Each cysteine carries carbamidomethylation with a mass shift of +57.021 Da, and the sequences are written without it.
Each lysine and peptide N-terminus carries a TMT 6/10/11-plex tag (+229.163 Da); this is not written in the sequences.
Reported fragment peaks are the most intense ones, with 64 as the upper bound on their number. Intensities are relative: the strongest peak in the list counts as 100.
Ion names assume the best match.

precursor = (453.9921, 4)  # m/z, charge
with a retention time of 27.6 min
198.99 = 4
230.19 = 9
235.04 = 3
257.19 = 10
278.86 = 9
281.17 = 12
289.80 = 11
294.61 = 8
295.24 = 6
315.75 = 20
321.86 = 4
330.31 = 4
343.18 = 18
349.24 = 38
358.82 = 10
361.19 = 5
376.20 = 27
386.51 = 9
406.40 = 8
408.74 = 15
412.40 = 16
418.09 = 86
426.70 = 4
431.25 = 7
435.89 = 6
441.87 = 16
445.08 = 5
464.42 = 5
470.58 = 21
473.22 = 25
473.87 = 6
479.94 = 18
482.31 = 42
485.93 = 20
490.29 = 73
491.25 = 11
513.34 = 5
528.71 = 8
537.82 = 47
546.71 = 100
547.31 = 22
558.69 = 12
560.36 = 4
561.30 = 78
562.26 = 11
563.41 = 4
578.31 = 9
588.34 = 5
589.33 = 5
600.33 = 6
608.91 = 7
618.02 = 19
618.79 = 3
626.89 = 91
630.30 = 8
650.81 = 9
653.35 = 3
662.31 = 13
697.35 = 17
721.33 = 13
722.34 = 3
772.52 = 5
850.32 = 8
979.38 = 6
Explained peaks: {"376.20": "y1 +K", "513.34": "y2 +H", "257.19": "y2²⁺", "600.33": "y3 +S", "697.35": "y4 +P", "349.24": "y4²⁺", "278.86": "y5³⁺ +H", "482.31": "y6²⁺ +E", "546.71": "y7²⁺ +E", "626.89": "y8²⁺ +C", "662.31": "y9²⁺ +A", "441.87": "y9³⁺", "343.18": "b1 +L", "561.30": "b3 +FA", "281.17": "b3²⁺", "721.33": "b4 +C", "850.32": "b5 +E", "979.38": "b6 +E", "558.69": "b7²⁺ +H", "650.81": "b9²⁺ +PS", "479.94": "b10³⁺ +H", "408.74": "y5-H2O²⁺", "537.82": "y7-H2O²⁺", "653.35": "y9-H2O²⁺", "418.09": "y5²⁺ or y8³⁺", "473.22": "y6-H2O²⁺ or b2-NH3", "490.29": "b2 or b6²⁺", "562.26": "b3+i", "722.34": "b4+i"}
Best candidate: LFACEEHPSHK
How sure: 99%
Chemical formula: C75[13C]8H127N19[15N]2O22S | Calculated mass: 1811.9394 Da | Error: -0.1 ppm | Bond coverage: 10 of 10 | Source protein: BAG family molecular chaperone regulator 5 (BAG5, Q9UL15) | Protein's organism: Homo sapiens | Precursor neutral mass: 1811.939 Da | Order not fixed by the main ion series: none

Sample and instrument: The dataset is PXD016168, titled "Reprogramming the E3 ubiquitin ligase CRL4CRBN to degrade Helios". The sample originates from Homo sapiens. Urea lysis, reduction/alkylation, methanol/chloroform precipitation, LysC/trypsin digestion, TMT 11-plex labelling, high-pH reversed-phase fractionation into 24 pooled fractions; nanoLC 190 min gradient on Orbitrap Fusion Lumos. Sample details: run type: fraction series; strain: Jurkat; material: cells; health: T-cell acute lymphoblastic leukemia cell line; time: 4 hours; tmt channels: vehicle (DMSO) x3, ALV1 1 µM, ALV2 1 µM; fraction: 1. Proteolysis: trypsin. Instrument: Orbitrap Fusion Lumos (fragmentation by CID). The fragment scans are low resolution (about ±0.5 m/z).